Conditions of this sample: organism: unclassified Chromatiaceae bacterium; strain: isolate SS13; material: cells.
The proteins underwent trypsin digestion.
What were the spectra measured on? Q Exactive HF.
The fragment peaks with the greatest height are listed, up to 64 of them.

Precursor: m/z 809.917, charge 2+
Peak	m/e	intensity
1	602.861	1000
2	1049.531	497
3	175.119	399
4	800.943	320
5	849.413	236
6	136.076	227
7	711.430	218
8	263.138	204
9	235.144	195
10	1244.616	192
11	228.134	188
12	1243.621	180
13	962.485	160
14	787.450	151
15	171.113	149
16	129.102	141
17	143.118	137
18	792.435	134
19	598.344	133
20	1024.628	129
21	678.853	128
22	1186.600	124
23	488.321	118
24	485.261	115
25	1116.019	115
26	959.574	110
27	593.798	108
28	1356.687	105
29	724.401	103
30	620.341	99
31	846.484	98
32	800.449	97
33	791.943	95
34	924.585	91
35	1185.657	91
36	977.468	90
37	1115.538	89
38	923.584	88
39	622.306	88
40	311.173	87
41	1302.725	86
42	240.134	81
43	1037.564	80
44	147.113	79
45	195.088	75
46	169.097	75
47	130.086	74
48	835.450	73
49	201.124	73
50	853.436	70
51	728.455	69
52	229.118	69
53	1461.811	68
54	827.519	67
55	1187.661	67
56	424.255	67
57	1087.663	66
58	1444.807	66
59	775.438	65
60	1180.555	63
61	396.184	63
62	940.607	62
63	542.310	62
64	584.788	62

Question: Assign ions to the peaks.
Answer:
y1: 175.119
y4: 488.321
y7: 849.413
y8: 962.485
y9: 1049.531
y10: 1186.600
y10++: 593.798
y11: 1243.621
y11++: 622.306
y12: 1356.687
y12++: 678.853
b2: 263.138
y10-H2O++: 584.788
a2: 235.144
imm(Y): 136.076
y11 iso1: 1244.616

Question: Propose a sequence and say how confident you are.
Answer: YVIGHSIMDDVLTR
Certainty: 0.99

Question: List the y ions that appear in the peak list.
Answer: y1, y4, y7, y8, y9, y10, y11 and y12.

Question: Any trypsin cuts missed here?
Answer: No.

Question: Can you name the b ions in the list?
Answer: b2.